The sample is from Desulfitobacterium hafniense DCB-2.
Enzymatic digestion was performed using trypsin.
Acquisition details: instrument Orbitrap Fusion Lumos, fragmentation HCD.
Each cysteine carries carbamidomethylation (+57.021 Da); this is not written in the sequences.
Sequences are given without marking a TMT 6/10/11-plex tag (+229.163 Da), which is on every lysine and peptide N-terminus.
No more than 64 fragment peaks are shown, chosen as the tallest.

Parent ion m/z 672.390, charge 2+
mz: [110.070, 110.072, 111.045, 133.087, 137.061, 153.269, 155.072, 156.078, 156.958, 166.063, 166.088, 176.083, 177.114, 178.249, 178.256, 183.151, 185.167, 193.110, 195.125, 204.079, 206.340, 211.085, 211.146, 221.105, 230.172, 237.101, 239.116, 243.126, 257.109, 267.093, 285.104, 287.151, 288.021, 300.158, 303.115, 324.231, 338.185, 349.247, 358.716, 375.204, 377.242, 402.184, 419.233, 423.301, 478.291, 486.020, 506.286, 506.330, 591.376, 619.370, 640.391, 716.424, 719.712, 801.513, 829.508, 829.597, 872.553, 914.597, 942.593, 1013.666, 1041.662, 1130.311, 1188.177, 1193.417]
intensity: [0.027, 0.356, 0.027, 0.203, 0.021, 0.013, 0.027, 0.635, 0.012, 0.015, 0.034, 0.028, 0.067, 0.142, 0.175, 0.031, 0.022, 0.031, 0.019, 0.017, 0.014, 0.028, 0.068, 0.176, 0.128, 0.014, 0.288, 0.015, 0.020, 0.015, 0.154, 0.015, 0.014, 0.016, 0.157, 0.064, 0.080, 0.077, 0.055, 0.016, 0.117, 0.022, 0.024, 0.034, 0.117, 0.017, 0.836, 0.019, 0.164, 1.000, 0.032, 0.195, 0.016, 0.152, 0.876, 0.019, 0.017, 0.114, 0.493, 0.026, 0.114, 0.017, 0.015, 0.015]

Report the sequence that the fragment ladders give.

Precursor at m/z 672.390 and 2+, hence neutral mass 1342.765 Da.

y fragments, read from the C-terminus, starting with one water and one proton (19.018):
y1 156.078: +137.060 = H
y2 303.115: +147.037 = M(+15.99)
y3 402.184: +99.069 = V
MH+ minus the last y ion: 941.59 = a gap, not read here

The b-ion series, read from the N-terminus, with a start of 1.007 (one proton):
b1 377.242: +376.235 = F with the terminal +229.16
b2 506.286: +129.044 = E
b3 619.370: +113.084 = L/I
b4 716.424: +97.054 = P
b5 829.508: +113.084 = L/I
b6 942.593: +113.085 = L/I
b7 1041.662: +99.069 = V
(MH+ - H2O) less the final b ion: 284.10 = a gap consistent with H + M(+15.99)

The sequence assigned to this spectrum is FEIPLLVM[Oxidation]H, and its computed mass is 1342.752 Da. The ladders do not distinguish L from I.

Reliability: 0.99
Ion assignments:
  110.072 Imm-H
  156.078 y1
  183.151 internal IP-28
  211.146 internal IP
  230.172 tag ion
  239.116 y2-64
  285.104 y2-18
  303.115 y2
  324.231 internal IPL
  338.185 y3-64
  349.247 a1
  377.242 b1
  402.184 y3
  423.301 internal PLLV
  478.291 a2
  506.286 b2
  591.376 a3
  619.370 b3
  640.391 precursor-64^2
  716.424 b4
  801.513 a5
  829.508 b5
  914.597 a6
  942.593 b6
  1013.666 a7
  1041.662 b7